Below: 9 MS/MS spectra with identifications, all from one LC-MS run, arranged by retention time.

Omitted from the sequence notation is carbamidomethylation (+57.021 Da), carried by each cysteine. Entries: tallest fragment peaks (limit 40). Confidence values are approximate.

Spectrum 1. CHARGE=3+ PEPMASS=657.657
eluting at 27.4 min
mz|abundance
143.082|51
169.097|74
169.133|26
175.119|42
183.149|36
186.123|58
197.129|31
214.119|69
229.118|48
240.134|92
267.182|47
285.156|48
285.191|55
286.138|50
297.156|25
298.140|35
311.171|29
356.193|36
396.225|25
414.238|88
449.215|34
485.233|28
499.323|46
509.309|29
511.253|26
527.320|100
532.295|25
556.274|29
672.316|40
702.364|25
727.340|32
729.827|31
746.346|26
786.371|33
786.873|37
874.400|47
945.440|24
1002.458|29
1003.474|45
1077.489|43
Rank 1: AAAAAAEPAAVPVDHPAEQAN - good, 90%
Explained peaks:
143.082,b2
186.123,a3
214.119,b3
285.156,b4
356.193,b5
556.274,b7
1077.489,y10

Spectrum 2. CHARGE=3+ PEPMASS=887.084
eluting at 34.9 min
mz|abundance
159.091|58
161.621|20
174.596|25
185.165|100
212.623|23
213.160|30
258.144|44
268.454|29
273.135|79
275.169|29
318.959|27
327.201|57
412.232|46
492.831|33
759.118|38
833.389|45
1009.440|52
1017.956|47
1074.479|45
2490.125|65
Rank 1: IVNWLDENQQATREEYEEHQK - good, 90%
Explained peaks:
159.091,W immonium
185.165,a2
213.160,b2
258.144,y2-NH3
275.169,y2
327.201,b3
412.232,y3
833.389,y6

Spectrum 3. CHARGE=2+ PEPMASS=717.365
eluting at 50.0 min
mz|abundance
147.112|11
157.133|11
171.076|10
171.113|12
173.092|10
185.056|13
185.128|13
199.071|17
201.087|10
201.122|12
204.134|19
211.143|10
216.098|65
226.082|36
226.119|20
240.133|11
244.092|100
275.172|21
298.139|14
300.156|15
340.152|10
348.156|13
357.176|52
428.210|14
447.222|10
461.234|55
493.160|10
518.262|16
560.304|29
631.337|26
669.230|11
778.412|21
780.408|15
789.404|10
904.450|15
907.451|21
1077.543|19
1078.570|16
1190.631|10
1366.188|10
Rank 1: NEIAVEFAVGEAGK - firm, 99%
Explained peaks:
147.112,y1
157.133,int. IA-CO
171.113,int. AV
173.092,int. EA-CO
185.128,int. IA
201.087,int. EA
204.134,y2
216.098,a2
226.082,b2-H2O
244.092,b2
275.172,y3
300.156,int. AVE
340.152,b3-NH3
348.156,int. EFA
357.176,b3
428.210,b4
447.222,int. AVEF
461.234,y5
560.304,y6
631.337,y7
778.412,y8
907.451,y9
1077.543,y11
1190.631,y12

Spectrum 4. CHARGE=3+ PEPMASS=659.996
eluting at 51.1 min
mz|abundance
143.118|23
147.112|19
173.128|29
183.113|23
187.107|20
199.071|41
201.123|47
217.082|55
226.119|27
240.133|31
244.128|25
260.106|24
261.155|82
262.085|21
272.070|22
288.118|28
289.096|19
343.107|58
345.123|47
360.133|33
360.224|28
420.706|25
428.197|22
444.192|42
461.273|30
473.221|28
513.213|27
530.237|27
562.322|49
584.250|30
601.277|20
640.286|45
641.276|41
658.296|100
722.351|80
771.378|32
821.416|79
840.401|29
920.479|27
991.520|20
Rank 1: QCAIGAGLSEAVVCTTVNK - firm, 99%
Explained peaks:
147.112,y1
173.128,int. LS-CO
183.113,int. LS-H2O
199.071,int. SE-H2O
201.123,int. LS
217.082,int. SE
244.128,y2-NH3
260.106,int. VC
261.155,y2
262.085,int. CT
272.070,b2-NH3
288.118,int. SEA
289.096,b2
343.107,b3-NH3
360.133,b3
360.224,y3
461.273,y4
473.221,b4
513.213,b5-NH3
530.237,b5
562.322,y5
584.250,b6-NH3
601.277,b6
640.286,b7-H2O
641.276,b7-NH3
658.296,b7
722.351,y6
771.378,b8
821.416,y7
840.401,b9-H2O
920.479,y8
991.520,y9

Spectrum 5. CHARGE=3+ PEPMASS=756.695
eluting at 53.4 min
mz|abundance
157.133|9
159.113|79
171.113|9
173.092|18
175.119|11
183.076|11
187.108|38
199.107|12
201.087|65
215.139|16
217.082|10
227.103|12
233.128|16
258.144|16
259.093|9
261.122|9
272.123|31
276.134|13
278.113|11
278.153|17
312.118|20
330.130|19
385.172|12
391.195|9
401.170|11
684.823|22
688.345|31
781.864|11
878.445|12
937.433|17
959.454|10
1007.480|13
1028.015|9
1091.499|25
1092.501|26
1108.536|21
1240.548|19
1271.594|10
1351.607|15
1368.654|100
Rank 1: SVAEEAEAIPYTELTRDDMK - good, 90%
Explained peaks:
159.113,a2
171.113,int. VA
173.092,int. AE-CO
183.076,int. AE-H2O
187.108,b2
201.087,int. AE
215.139,int. LT
258.144,b3
259.093,int. EE
261.122,y2-NH3
272.123,int. AEA
278.153,y2
312.118,int. AEE-H2O
330.130,int. AEE
401.170,int. AEEA
684.823,y11^2
878.445,y7
1007.480,y8
1091.499,y9-NH3
1092.501,y9-NH3 M+1
1108.536,y9
1271.594,y10
1351.607,y11-NH3
1368.654,y11

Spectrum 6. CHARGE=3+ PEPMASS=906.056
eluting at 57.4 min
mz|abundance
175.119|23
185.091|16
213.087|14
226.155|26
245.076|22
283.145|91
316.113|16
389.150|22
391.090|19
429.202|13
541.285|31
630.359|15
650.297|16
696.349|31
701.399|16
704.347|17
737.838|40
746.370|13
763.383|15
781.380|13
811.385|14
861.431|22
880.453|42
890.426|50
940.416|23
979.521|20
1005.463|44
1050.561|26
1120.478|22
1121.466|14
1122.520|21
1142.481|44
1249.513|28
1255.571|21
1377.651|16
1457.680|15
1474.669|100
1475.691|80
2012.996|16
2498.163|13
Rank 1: YFDDCLDEALPKEDDWYTHQR - good, 90%
Explained peaks:
175.119,y1
226.155,int. PK
245.076,int. DE
283.145,a2
316.113,int. DEA
389.150,int. DCL
391.090,int. DDC
541.285,y4
704.347,y5
737.838,y11^2
890.426,y6
1120.478,y8
1249.513,y9
1474.669,y11

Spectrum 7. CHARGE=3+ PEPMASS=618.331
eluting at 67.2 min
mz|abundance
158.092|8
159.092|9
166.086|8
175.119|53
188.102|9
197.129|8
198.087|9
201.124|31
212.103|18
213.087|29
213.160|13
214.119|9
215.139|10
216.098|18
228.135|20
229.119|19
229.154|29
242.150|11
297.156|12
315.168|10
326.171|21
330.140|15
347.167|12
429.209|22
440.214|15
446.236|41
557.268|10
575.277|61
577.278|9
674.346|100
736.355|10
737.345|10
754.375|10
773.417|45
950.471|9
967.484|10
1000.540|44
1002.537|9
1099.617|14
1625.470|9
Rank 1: NTVNPDIVGGLVVEVGDR - firm, 99%
Explained peaks:
158.092,y1-NH3
175.119,y1
188.102,a2
198.087,b2-H2O
201.124,int. TV
212.103,int. NP
213.087,int. PD
213.160,int. IV
214.119,int. VN
216.098,b2
228.135,int. GGL
229.119,int. DI
297.156,b3-H2O
315.168,b3
326.171,int. PDI
330.140,y3-NH3
347.167,y3
429.209,b4
440.214,int. NPDI
446.236,y4
557.268,y5-H2O
575.277,y5
674.346,y6
736.355,b7-H2O
737.345,b7-NH3
754.375,b7
773.417,y7
967.484,b10
1000.540,y10
1099.617,y11

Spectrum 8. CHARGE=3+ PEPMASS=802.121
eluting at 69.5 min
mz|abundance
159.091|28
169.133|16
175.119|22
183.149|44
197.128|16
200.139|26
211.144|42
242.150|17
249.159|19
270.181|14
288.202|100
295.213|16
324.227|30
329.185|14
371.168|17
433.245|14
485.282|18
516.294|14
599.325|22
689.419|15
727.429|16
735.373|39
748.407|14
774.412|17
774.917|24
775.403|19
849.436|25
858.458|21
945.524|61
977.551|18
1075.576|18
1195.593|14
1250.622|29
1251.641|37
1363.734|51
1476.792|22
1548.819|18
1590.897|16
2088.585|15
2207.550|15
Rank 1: AKLYEPILILGTDKFAEVDIR - good, 90%
Explained peaks:
175.119,y1
200.139,b2
288.202,y2
295.213,b3-H2O
324.227,int. PIL
849.436,y7
977.551,y8
1250.622,y11
1363.734,y12
1476.792,y13

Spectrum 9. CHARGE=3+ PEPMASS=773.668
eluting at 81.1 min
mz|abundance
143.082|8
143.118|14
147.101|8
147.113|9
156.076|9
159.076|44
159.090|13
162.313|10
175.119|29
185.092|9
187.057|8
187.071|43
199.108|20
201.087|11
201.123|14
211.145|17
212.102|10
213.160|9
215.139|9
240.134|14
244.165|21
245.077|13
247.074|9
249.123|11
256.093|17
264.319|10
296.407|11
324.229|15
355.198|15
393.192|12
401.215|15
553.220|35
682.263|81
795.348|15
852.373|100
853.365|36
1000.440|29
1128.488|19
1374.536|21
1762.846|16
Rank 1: DASTEAEKIMDEFGIECSMR - good, 90%
Explained peaks:
159.076,a2
175.119,y1
187.071,b2
201.087,int. EA
245.077,int. DE
247.074,int. MD
256.093,b3-H2O
393.192,y3
553.220,y4
682.263,y5
795.348,y6
852.373,y7
1128.488,y9
1374.536,y11

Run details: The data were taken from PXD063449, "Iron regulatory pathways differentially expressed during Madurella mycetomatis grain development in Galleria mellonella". In terms of species, the sample is from Madurella mycetomatis. Conditions of this sample: strain: MM55; material: mycelia; treatment: iron limitation; time: 7 days; medium: iron-deplete yeast nitrogen base with glucose and glutamine, pH 6.5; extract: SDS lysate, FASP tryptic digest. Protease used: trypsin. Instrument = Q Exactive; fragmentation = HCD.